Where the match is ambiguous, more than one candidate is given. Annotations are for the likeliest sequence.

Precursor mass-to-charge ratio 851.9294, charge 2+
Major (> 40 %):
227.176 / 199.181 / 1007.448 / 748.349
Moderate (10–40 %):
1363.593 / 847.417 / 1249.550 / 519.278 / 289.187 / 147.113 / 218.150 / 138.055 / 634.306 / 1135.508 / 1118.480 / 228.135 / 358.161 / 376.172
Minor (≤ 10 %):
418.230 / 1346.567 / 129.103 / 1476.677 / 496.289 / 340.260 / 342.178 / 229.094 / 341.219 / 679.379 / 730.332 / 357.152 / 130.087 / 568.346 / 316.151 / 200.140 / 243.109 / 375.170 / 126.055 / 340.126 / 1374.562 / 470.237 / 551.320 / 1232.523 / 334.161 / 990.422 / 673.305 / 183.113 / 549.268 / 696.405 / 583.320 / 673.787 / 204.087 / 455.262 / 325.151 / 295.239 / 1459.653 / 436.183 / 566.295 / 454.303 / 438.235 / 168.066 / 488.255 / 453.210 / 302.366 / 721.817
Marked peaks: [(147.11, "y1"), (218.15, "y2"), (289.19, "y3"), (418.23, "y4"), (519.28, "y5"), (634.31, "y6"), (748.35, "y7"), (847.42, "y8"), (1007.45, "y9"), (1135.51, "y10"), (1249.55, "y11"), (1363.59, "y12"), (1476.68, "y13"), (227.18, "b2"), (340.26, "b3"), (454.30, "b4"), (568.35, "b5"), (696.41, "b6"), (129.10, "y1-H2O"), (130.09, "y1-NH3"), (200.14, "y2-H2O"), (730.33, "y7-H2O"), (990.42, "y9-NH3"), (1118.48, "y10-NH3"), (1232.52, "y11-NH3"), (1346.57, "y12-NH3"), (673.79, "y12-NH3++"), (1459.65, "y13-NH3"), (551.32, "b5-NH3"), (679.38, "b6-NH3"), (199.18, "a2"), (228.14, "internal-IN"), (229.09, "internal-NN"), (243.11, "internal-NQ"), (341.22, "internal-LIN"), (342.18, "internal-INN"), (357.15, "internal-NNQ"), (455.26, "internal-LINN"), (470.24, "internal-INNQ")]
Interpretation: ILINNQC[Carbamidomethyl]VNDTEAAK (99%)
Precursor error: +5.1 ppm
Bond coverage: 13 of 14
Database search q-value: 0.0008
Source protein: Sn-glycerol-3-phosphate ABC transporter ATP-binding protein UgpC (ugpC, A0A128ZK15)
Residues: 60-74
Protein's organism: Legionella pneumophila
Residues whose order the peaks leave open: none

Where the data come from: organism=Legionella pneumophila. Proteins were cut into peptides with trypsin. Data were collected with HCD fragmentation on Q Exactive.